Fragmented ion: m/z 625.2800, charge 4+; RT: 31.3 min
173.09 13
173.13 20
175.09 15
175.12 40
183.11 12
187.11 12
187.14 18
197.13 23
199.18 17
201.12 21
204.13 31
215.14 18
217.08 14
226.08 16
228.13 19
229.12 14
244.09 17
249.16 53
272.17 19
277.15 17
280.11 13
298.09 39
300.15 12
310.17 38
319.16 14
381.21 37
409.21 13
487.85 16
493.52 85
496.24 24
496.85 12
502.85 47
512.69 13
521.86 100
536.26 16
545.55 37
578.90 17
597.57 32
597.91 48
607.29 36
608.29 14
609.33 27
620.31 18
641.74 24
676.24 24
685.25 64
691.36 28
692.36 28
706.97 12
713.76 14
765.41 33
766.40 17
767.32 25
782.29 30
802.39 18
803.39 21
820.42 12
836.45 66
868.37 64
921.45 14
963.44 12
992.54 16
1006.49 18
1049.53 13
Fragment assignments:
  310.17 y2 +YK
  381.21 y3 +A
  496.24 y4 +D
  609.33 y5 +L
  765.41 y7 +GV
  836.45 y8 +A
  992.54 y10 +GV
  963.44 y18 2+
  298.09 b2 +HC(+57.02)
  512.69 b8 2+
  641.74 b10 2+ +EE
  685.25 b11 2+ +S
  502.85 b12 3+ +H
  782.29 b13 2+ +G
  521.86 b13 3+
  597.57 b16 3+ +VAG
  691.36 y6-NH3
  676.24 b11-H2O 2+
  228.13 int(GVA)
  300.15 int(LDA)
  597.91 b16 3+ isotope
Best hit: HC(+57.02)FQC(+57.02)GPHEESHGVAGVLDAYK, probability 99%
PTMs: carbamidomethylation on C2 and carbamidomethylation on C5; Chemical formula: C107H156N32O34S2; Intensity explained: 44%; Protein's organism: Phaeodactylum tricornutum

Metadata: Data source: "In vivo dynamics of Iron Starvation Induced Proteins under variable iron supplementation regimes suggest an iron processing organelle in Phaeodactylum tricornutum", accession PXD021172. Sample from Phaeodactylum tricornutum. Experimental condition: material: cells. Proteins were subjected to digestion with trypsin. Instrument for these spectra: Q Exactive Plus.